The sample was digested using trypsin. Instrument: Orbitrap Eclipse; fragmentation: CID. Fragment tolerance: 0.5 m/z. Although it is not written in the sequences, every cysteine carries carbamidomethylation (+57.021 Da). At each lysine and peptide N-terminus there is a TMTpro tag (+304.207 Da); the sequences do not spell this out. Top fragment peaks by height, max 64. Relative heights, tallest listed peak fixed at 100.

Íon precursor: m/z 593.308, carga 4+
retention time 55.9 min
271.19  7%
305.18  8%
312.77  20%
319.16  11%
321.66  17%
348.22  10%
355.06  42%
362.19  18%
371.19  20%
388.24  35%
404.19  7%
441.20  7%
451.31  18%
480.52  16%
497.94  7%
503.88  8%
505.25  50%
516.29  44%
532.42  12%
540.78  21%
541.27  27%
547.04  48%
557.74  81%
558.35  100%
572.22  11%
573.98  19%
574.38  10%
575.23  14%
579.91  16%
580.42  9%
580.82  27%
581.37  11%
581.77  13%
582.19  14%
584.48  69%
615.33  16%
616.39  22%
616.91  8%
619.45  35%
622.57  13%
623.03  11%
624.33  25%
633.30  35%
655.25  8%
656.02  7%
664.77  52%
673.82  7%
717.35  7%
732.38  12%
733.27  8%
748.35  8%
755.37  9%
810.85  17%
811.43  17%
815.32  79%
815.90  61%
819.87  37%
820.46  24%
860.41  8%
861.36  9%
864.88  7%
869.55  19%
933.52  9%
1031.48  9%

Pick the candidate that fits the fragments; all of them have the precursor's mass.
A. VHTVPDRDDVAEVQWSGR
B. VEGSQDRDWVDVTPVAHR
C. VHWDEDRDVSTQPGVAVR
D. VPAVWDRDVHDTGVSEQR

Answer: A
b and y ions that find a matching peak: 25 for A, 3 for B, 6 for C and 10 for D.

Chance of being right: 99%
Marked peaks: 815.32 y14++, 505.25 y4, 547.04 b12+++, 516.29 y9++, 819.87 b12++, 633.30 y5, 541.27 b2, 624.33 b3-H2O, 371.19 b4++, 573.98 y10++, 869.55 b13++, 321.66 b3++, 480.52 b10+++, 615.33 y5-H2O, 732.38 y6, 319.16 y3, 755.37 b11++, 1031.48 y9, 861.36 y7, 933.52 b14++, 860.41 b13-H2O++, 404.19 b1, 864.88 y15++, 271.19 b2++